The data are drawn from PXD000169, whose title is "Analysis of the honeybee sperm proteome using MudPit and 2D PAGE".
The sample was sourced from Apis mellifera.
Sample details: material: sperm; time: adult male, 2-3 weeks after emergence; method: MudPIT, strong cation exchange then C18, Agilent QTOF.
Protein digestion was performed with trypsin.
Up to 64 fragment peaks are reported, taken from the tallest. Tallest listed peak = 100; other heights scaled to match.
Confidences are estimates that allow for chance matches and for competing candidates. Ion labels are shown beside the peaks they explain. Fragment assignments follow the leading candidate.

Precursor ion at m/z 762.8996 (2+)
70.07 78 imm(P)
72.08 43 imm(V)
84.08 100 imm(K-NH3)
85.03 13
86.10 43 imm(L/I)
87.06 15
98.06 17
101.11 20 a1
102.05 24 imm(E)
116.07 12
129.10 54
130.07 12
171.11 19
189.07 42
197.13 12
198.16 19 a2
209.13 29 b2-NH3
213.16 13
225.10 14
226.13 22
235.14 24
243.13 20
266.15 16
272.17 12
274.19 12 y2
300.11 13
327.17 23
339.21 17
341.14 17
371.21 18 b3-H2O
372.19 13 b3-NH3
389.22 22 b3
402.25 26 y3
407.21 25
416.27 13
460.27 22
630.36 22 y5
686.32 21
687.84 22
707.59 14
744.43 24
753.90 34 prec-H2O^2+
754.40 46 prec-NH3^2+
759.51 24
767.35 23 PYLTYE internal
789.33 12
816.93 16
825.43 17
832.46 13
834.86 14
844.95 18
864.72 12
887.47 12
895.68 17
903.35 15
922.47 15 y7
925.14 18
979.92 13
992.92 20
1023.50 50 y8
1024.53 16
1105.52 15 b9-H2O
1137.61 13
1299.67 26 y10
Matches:
1) KPYLTYELDQVR | 0.90
Modifications: none | Molecular formula: C70H109N17O21 | Matched intensity: 47% | Backbone bonds with an ion: 7 of 11 | Species: Apis mellifera | Precursor neutral mass: 1523.785 Da | Order not fixed by the main ion series: K1-P2, Y6-E7, L8-D9, V11-R12